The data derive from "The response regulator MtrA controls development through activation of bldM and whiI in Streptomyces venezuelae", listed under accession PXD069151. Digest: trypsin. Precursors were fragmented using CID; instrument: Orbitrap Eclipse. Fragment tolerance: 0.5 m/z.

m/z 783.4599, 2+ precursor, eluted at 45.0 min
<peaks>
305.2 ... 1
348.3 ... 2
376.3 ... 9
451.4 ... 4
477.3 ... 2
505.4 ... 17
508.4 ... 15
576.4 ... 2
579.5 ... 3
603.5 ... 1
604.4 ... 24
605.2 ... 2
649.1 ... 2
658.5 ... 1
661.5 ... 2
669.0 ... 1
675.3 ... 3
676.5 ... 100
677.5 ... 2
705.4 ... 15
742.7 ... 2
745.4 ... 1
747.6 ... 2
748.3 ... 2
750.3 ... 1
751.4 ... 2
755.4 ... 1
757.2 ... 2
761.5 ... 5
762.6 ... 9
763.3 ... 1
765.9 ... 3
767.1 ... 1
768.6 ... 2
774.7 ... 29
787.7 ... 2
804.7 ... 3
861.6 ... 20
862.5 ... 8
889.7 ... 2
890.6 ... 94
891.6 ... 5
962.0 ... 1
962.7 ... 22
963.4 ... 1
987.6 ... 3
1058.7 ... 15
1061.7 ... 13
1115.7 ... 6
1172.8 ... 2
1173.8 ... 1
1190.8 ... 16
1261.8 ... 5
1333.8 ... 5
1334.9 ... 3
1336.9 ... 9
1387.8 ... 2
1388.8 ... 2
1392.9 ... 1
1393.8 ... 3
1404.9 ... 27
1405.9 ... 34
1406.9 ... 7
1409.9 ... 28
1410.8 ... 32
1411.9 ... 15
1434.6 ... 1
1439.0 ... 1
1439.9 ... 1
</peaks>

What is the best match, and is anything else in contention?
(+304.21)-AEVTGQPAGK(+304.21)
Match confidence: secure

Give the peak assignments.
451.4 is y1 | 508.4 is y2 | 579.5 is y3 | 676.5 is y4 | 804.7 is y5 | 861.6 is y6 | 962.7 is y7 | 1061.7 is y8 | 1190.8 is y9 | 376.3 is b1 | 505.4 is b2 | 604.4 is b3 | 705.4 is b4 | 762.6 is b5 | 890.6 is b6 | 987.6 is b7 | 1058.7 is b8 | 1115.7 is b9 | 787.7 is y5-NH3 | 348.3 is a1 | 477.3 is a2 | 774.7 is precursor-H2O(2+) | 605.2 is b3 isotope | 891.6 is b6 isotope

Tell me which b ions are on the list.
b1, b2, b3, b4, b5, b6, b7, b8 and b9.

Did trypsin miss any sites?
Zero missed sites.

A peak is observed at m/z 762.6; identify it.
The ion at m/z 762.6 is b5, corresponding to the first 5 residues (AEVTG), charge 1+.

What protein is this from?
AAA ATPase forming ring-shaped complexes (arc, A0A5P2B8U5), residues 295 to 304.